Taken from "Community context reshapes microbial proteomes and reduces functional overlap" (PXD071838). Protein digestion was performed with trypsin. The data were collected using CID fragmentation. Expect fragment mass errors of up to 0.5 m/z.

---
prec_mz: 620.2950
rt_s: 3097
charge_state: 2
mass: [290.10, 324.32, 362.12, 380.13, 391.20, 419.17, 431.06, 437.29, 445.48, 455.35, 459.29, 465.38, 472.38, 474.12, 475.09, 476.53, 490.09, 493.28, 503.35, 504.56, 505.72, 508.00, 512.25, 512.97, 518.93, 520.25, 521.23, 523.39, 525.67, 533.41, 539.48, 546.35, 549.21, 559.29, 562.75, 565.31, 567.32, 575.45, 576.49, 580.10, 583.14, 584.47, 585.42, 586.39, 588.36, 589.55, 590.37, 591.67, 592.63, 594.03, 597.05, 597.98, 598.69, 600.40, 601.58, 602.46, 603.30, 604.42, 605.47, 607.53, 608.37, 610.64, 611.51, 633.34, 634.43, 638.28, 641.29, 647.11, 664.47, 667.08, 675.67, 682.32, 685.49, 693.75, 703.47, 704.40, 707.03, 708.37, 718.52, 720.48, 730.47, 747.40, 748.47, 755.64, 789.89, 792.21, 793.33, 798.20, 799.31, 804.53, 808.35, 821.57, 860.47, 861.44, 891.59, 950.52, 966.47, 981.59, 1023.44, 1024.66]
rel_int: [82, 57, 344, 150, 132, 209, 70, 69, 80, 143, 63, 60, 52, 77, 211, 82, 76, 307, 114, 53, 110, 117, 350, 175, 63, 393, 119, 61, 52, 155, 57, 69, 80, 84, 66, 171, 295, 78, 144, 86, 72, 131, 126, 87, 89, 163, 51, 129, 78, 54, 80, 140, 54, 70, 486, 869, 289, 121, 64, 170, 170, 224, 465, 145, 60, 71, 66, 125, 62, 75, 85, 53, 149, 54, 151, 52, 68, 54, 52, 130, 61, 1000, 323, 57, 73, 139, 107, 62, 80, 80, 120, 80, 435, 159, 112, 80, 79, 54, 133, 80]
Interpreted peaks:
290.10: y2 +DR
419.17: y3 +E
520.25: y4 +T
633.34: y5 +L
747.40: y6 +N
860.47: y7 +L
1023.44: y8 +Y
512.25: y8(2+)
380.13: b3 +DTY
493.28: b4 +L
720.48: b6 +NL
821.57: b7 +T
950.52: b8 +E
362.12: b3-H2O
611.51: prec-H2O(2+)
521.23: y4 13C
634.43: y5 13C
748.47: y6 13C
861.44: y7 13C
Candidate sequences:
1) DTYLNLTEDR, probability 0.99
Chemical formula: C52H82N14O21; Calculated mass: 1238.5779 Da; Matched intensity: 35%; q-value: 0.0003; Protein: Transcriptional attenuator, LytR family (SAMN02745229_04043, A0A1M6G871); Precursor neutral mass: 1238.575 Da; Order taken from the database: D1-T2, D9-R10